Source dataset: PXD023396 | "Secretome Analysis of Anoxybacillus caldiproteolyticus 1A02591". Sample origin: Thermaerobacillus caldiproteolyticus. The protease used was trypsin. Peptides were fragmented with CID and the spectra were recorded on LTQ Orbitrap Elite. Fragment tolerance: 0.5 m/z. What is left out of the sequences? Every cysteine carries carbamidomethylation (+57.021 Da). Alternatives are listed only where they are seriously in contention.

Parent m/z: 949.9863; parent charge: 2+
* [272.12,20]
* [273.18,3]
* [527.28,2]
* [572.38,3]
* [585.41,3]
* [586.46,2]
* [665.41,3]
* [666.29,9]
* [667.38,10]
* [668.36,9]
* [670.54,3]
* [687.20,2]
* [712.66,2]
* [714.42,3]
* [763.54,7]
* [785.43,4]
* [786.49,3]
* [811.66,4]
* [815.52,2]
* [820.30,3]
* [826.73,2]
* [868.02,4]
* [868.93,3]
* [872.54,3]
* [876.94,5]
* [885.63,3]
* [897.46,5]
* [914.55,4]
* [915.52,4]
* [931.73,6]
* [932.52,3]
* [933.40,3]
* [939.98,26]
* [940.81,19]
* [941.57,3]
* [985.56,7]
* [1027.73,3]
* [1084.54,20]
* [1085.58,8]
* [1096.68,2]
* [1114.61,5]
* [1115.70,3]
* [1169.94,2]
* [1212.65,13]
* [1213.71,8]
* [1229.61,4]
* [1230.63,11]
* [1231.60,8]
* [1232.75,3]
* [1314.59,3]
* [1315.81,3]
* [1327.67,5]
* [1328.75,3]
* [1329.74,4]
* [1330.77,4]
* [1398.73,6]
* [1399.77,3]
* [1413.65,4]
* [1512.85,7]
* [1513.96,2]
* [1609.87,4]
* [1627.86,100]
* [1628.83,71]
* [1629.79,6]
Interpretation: AANMLADKGIEAEVVDPR
Estimated confidence: very high
Monoisotopic mass: 1897.9568 Da; Matched intensity: 62%; Backbone bonds with an ion: 12 of 17; Organism: Thermaerobacillus caldiproteolyticus; Precursor neutral mass: 1897.958 Da
Assigned peaks:
* [272.12,20] = y2
* [273.18,3] = ?
* [527.28,2] = ?
* [572.38,3] = b6
* [585.41,3] = y5
* [586.46,2] = ?
* [665.41,3] = ?
* [666.29,9] = ?
* [667.38,10] = ?
* [668.36,9] = ?
* [670.54,3] = ?
* [687.20,2] = b7
* [712.66,2] = ?
* [714.42,3] = y6
* [763.54,7] = ?
* [785.43,4] = y7
* [786.49,3] = ?
* [811.66,4] = ?
* [815.52,2] = b8
* [820.30,3] = ?
* [826.73,2] = ?
* [868.02,4] = ?
* [868.93,3] = ?
* [872.54,3] = b9
* [876.94,5] = ?
* [885.63,3] = ?
* [897.46,5] = y8-NH3
* [914.55,4] = ?
* [915.52,4] = ?
* [931.73,6] = ?
* [932.52,3] = ?
* [933.40,3] = ?
* [939.98,26] = ?
* [940.81,19] = ?
* [941.57,3] = ?
* [985.56,7] = b10
* [1027.73,3] = ?
* [1084.54,20] = y10
* [1085.58,8] = y10 isotope
* [1096.68,2] = b11-H2O
* [1114.61,5] = b11
* [1115.70,3] = b11 isotope
* [1169.94,2] = ?
* [1212.65,13] = y11
* [1213.71,8] = y11 isotope
* [1229.61,4] = ?
* [1230.63,11] = ?
* [1231.60,8] = ?
* [1232.75,3] = ?
* [1314.59,3] = b13
* [1315.81,3] = ?
* [1327.67,5] = y12
* [1328.75,3] = y12 isotope
* [1329.74,4] = ?
* [1330.77,4] = ?
* [1398.73,6] = y13
* [1399.77,3] = y13 isotope
* [1413.65,4] = b14
* [1512.85,7] = b15
* [1513.96,2] = b15 isotope
* [1609.87,4] = b16-H2O
* [1627.86,100] = b16
* [1628.83,71] = b16 isotope
* [1629.79,6] = ?